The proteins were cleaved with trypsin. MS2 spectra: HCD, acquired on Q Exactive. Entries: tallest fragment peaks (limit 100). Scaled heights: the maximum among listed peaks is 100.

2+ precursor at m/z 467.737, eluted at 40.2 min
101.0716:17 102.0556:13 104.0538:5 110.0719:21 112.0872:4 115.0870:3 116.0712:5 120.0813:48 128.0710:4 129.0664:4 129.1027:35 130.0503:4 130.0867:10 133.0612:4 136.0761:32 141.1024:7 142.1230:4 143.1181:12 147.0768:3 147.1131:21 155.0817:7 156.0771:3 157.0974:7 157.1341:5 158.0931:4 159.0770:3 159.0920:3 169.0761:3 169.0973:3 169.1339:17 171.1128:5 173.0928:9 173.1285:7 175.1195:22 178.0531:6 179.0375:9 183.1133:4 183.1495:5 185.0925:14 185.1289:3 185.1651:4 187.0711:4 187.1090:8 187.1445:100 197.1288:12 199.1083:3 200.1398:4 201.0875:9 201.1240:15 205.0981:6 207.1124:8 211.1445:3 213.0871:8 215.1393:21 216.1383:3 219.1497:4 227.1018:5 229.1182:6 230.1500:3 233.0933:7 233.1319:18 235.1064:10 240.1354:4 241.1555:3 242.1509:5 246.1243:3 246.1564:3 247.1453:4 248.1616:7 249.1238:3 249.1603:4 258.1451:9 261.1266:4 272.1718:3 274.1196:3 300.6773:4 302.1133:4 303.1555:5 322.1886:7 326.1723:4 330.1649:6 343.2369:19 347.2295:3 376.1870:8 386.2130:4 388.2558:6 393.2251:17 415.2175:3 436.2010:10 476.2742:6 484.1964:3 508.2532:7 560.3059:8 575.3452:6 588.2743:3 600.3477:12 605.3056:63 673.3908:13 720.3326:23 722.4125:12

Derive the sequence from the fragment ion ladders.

With a charge of 2+, the precursor at m/z 467.737 amounts to 933.459 Da as a neutral molecule.

The y ladder begins at 19.018 (water plus a proton) and is read from the C-terminus:
y1 175.1195: +156.1017 = R
y2 246.1564: +71.0369 = A
y3 393.2251: +147.0687 = F
y4 508.2532: +115.0281 = D
y5 605.3056: +97.0524 = P
y6 720.3326: +115.0270 = D
The whole peptide (MH+) lies 214.13 above the last y ion, matching maybe L/I + T; order not shown

b series (read from the N-terminus; start 1.007, a proton):
b2 215.1393: +214.1320 = maybe L/I + T; order not shown
b3 330.1649: +115.0256 = D

Reading, N- to C-terminus: <214.1320>DPDFAR (unresolved stretches are given as masses).

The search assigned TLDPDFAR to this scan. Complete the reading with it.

214.1320 Da is TL, whose residues add up to 214.132.
The peptide's calculated mass is 933.456 Da.

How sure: 99%
Identified fragments: 187.1445 -> a2; 605.3056 -> y5; 120.0813 -> F immonium; 720.3326 -> y6; 175.1195 -> y1; 215.1393 -> b2; 393.2251 -> y3; 197.1288 -> b2-H2O; 508.2532 -> y4; 330.1649 -> b3; 303.1555 -> y5(2+); 158.0931 -> y1-NH3; 326.1723 -> internal-LDP; 112.0872 -> R-NH3 immonium; 588.2743 -> y5-NH3; 246.1564 -> y2